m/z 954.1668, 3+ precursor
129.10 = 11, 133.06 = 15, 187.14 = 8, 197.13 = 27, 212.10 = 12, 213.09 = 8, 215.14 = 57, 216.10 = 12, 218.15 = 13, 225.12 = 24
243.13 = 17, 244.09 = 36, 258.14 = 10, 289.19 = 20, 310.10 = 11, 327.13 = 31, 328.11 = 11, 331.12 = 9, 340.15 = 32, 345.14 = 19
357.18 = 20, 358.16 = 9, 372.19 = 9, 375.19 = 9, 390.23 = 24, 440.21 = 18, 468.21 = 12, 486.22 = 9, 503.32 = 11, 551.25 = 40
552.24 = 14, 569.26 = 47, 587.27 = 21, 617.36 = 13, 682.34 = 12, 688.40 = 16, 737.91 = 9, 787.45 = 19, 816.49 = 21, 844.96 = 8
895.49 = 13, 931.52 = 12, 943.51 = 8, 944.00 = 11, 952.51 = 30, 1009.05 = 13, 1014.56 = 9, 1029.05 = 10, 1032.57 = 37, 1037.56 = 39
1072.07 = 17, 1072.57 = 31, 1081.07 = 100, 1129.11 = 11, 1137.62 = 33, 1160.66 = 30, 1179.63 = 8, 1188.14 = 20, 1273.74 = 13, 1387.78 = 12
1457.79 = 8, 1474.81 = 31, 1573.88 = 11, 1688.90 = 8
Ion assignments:
y1-H2O 129.10
a2 215.14
internal NT 216.10
y2 218.15
b2-H2O 225.12
b2 243.13
internal DQ 244.09
internal ISG 258.14
y3 289.19
internal DQT-H2O 327.13
internal NTD 331.12
b3-H2O 340.15
internal DQT 345.14
internal LDQ 357.18
b3 358.16
internal SGLN 372.19
y4 390.23
b4-H2O 468.21
b4 486.22
y5 503.32
b5-H2O 569.26
b5 587.27
y6 617.36
b6-H2O 682.34
y7 688.40
y14²⁺ 737.91
y15²⁺ 787.45
y8 816.49
y16²⁺ 844.96
y17²⁺ 895.49
y9 931.52
y18-H2O²⁺ 943.51
y18-NH3²⁺ 944.00
y18²⁺ 952.51
y19²⁺ 1009.05
y10-H2O 1014.56
y20-NH3²⁺ 1029.05
y10 1032.57
y20²⁺ 1037.56
y21-H2O²⁺ 1072.07
y21-NH3²⁺ 1072.57
y21²⁺ 1081.07
y22-NH3²⁺ 1129.11
y22²⁺ 1137.62
y11 1160.66
y23-NH3²⁺ 1179.63
y23²⁺ 1188.14
y12 1273.74
y13 1387.78
y14-NH3 1457.79
y14 1474.81
y15 1573.88
y16 1688.90
Best hit: ELDQTISGLNTDVSNLKTDKANLTAAK (confidence 0.99)
Elemental formula: C120H206N34O46 | Monoisotopic mass: 2859.4825 Da | Mass error: -1.4 ppm | Explained intensity: 86% | Bonds covered: 24 of 26 | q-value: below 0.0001 | Stretches of unproven order: E1-L2, A26-K27

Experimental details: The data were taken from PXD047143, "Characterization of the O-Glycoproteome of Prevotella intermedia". Derived from Prevotella intermedia ATCC 25611 = DSM 20706. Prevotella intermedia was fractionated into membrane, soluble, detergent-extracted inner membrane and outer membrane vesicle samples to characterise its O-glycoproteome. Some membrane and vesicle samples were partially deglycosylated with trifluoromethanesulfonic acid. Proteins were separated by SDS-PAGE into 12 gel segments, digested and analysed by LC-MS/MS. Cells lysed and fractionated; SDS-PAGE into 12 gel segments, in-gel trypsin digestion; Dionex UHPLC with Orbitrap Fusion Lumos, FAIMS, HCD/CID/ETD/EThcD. Enzyme: trypsin. The instrument used was Orbitrap Fusion Lumos.